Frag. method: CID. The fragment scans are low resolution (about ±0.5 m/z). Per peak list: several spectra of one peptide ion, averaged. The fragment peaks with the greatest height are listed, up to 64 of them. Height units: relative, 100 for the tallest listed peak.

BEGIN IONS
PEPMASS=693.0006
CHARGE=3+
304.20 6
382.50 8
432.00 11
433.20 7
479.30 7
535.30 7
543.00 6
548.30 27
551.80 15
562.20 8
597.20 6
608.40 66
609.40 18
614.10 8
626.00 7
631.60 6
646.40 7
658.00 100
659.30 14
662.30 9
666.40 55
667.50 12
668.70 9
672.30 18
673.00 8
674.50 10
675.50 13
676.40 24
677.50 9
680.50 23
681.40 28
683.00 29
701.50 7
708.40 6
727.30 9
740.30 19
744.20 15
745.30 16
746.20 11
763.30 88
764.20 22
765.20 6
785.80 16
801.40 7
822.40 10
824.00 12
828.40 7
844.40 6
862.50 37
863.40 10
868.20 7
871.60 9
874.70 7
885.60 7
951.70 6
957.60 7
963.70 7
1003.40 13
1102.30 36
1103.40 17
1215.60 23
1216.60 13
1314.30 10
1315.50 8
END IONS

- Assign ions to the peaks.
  {"304.20": "y2", "432.00": "y7²⁺", "479.30": "y8-H2O²⁺", "548.30": "y4", "551.80": "b9²⁺", "608.40": "b10²⁺", "658.00": "b11²⁺", "659.30": "y5-NH3", "676.40": "y5", "677.50": "y5 isotope", "701.50": "b12²⁺", "745.30": "y6-H2O", "763.30": "y6", "764.20": "y6 isotope", "844.40": "y7-H2O", "862.50": "y7", "863.40": "y7 isotope", "871.60": "y14-H2O²⁺", "1003.40": "b8", "1102.30": "b9", "1103.40": "b9 isotope", "1215.60": "b10", "1216.60": "b10 isotope"}

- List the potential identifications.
  - YPGELQWEVLVSQDEER	near certain, 99%

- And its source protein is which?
  Respiratory supercomplex factor 2 homolog C1565.01 (rcf2, Q9P3B2), residues 195 to 211.

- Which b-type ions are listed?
  b8, b9, b10, b11 and b12.

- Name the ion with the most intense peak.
  Identity of m/z 658.00: b11²⁺ - the first 11 residues (YPGELQWEVLV), charge 2+.

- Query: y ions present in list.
  y2, y4, y5, y6 and y7.